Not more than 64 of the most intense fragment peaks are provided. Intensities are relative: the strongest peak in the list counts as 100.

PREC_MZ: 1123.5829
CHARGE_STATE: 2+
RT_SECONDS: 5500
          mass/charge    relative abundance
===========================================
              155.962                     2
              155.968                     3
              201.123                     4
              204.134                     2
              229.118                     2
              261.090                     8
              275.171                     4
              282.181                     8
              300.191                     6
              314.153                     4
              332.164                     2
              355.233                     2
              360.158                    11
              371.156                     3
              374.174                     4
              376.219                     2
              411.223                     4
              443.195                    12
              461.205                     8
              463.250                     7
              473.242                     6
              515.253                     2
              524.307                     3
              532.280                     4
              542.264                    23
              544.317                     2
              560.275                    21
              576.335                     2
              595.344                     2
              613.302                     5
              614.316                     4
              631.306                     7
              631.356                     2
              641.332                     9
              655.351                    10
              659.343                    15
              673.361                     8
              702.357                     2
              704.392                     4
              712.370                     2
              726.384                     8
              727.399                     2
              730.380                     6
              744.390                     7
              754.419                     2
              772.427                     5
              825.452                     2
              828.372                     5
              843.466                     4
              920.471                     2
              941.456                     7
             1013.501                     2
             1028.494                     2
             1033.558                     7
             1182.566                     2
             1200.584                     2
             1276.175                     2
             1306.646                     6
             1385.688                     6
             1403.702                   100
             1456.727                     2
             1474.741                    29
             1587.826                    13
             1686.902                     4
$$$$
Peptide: VSLMEVIAPGTDLSEQISTAGK
Confidence: 0.99
Not ruled out: none in contention
Chemical formula: C96H164N24O35S; Cleavages seen: 14 of 21; From protein: Alpha-1,4 glucan phosphorylase (THSYN_07805, A0A2K8U5L3); Location: 652-673; Organism: Candidatus Thiodictyon
Identified fragments: 204.134 y2, 275.171 y3, 376.219 y4, 463.250 y5, 576.335 y6, 704.392 y7, 920.471 y9, 1033.558 y10, 1306.646 y13, 1403.702 y14, 702.357 y14^2+, 1474.741 y15, 1587.826 y16, 1686.902 y17, 300.191 b3, 560.275 b5, 659.343 b6, 772.427 b7, 843.466 b8, 1385.688 y14-18, 1456.727 y15-18, 282.181 b3-18, 542.264 b5-18, 641.332 b6-18, 754.419 b7-18, 825.452 b8-18, 532.280 a5, 201.123 SL internal, 229.118 EV internal, 261.090 ME internal, 314.153 SLM-18 internal, 332.164 SLM internal, 360.158 MEV internal, 371.156 PGTD internal, 374.174 LME internal, 461.205 SLME internal, 473.242 LMEV internal

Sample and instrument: Sample source (organism): Candidatus Thiodictyon syntrophicum str. Cad16. Sample details: strain: Cad16T; genome: GCA_002813775.1; material: cells from in situ dialysis bag culture; medium: autotrophic Pfennig's medium II; setting: Lake Cadagno chemocline, in situ. Proteins were proteolysed with trypsin. MS2 spectra: HCD, acquired on Q Exactive.